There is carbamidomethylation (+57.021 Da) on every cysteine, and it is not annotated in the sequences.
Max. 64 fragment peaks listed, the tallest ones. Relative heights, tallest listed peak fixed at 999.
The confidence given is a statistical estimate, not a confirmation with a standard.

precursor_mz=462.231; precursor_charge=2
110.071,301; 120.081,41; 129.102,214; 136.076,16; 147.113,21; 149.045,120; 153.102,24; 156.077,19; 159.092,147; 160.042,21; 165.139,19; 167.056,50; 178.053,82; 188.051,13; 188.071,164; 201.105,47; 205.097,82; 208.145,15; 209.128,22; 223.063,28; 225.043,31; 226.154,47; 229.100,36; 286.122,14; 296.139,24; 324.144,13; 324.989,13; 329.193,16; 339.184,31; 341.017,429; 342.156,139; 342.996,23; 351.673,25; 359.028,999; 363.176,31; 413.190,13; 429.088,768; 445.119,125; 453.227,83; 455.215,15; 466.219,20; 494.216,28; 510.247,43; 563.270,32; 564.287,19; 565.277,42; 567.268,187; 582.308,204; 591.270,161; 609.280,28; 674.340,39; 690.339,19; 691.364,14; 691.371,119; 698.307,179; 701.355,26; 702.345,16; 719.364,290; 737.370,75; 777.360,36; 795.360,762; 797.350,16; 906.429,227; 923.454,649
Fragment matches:
- y1, 205.097
- y2, 342.156
- y3, 413.190
- y4, 510.247
- y5, 567.268
- y6, 698.307
- y7, 795.360
- b2, 226.154
- b6, 582.308
- b7, 719.364
- y2-H2O, 324.144
- b2-H2O, 208.145
- b2-NH3, 209.128
- b3-H2O, 339.184
- b6-NH3, 565.277
- b7-H2O, 701.355
- b7-NH3, 702.345
- b7-NH3 2+, 351.673
- a7, 691.371
- p-H2O 2+, 453.227
- p, 923.454
- internal PMG, 286.122
- internal GPAH, 363.176
- internal PMGPAH, 591.270
- immonium H, 110.071
- immonium W, 159.092
Peptide: KPMGPAHW (confidence 99%)
Molecular formula: C43H62N12O9S
Intensity explained: 48%
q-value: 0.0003
Taxon: Homo sapiens
Neutral mass: 922.447 Da
Termini: one end was not made by the enzyme

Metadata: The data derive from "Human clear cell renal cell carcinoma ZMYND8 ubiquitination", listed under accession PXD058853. Sample: Homo sapiens. Experimental condition: strain: HEK293T; material: cell lysate immunoprecipitate; genotype: overexpression of tagged ZMYND8, ubiquitin and SPOP. Proteins were digested with trypsin. The mass spectrometer was LTQ Orbitrap Elite. Fragment m/z values are singly charged equivalents where a charge could be assigned, and as recorded otherwise.